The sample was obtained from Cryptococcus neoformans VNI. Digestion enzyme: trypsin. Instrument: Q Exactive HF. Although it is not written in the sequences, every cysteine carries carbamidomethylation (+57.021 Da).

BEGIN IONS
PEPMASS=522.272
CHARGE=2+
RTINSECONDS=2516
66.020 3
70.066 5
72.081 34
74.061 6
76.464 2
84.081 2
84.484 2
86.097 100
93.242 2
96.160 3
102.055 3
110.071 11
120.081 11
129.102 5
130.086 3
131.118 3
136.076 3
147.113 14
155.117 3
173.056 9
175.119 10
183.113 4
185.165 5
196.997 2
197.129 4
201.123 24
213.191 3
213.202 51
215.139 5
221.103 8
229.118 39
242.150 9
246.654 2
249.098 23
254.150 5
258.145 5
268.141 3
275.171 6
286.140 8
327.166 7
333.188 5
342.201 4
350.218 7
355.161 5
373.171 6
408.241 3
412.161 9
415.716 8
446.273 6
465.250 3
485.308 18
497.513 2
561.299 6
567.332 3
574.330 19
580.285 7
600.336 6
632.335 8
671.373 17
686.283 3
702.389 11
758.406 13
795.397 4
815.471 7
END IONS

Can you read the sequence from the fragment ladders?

The precursor's neutral mass is 1042.529 Da, given m/z 522.272 and charge 2+.

Start at 19.018 (water plus a proton) and follow the y series from the C-terminus:
y1 147.113: +128.095 = K
y2 275.171: +128.058 = Q
y4 485.308: +210.137 = a gap that may be L/I + P (this step gives no order)
y5 600.336: +115.028 = D
y6 671.373: +71.037 = A
y7 758.406: +87.033 = S
The last y ion falls 285.13 short of MH+, which corresponds to a gap that may be E + R, or V + W (this step gives no order)

b series read N-terminus first; origin at a proton (1.007):
b2 173.056: +172.049 = a gap that may be D + G (this step gives no order)
b3 286.140: +113.084 = L/I
b4 373.171: +87.031 = S

Together the steps give {172.049}LSAD{210.137}QK, with each open stretch written as its mass. I and L are not distinguished.

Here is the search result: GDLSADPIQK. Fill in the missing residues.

172.049: GD, 172.048 by calculation
210.137: PI, 210.137 by calculation
Whole peptide: calculated 1042.529 Da, measured 1042.529.

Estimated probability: 99%
Fragment assignments:
147.113 → y1
275.171 → y2
485.308 → y4
600.336 → y5
671.373 → y6
758.406 → y7
173.056 → b2
286.140 → b3
373.171 → b4
129.102 → y1-H2O
130.086 → y1-NH3
355.161 → b4-H2O
258.145 → a3
70.066 → imm(P)
84.081 → imm(K-NH3)
86.097 → imm(L/I)
Likely co-fragmented peptide: VEIQGQTLR (2+), giving y1 175.119, b2 229.118, b3 342.201, y5 574.330, y6 702.389, y7 815.471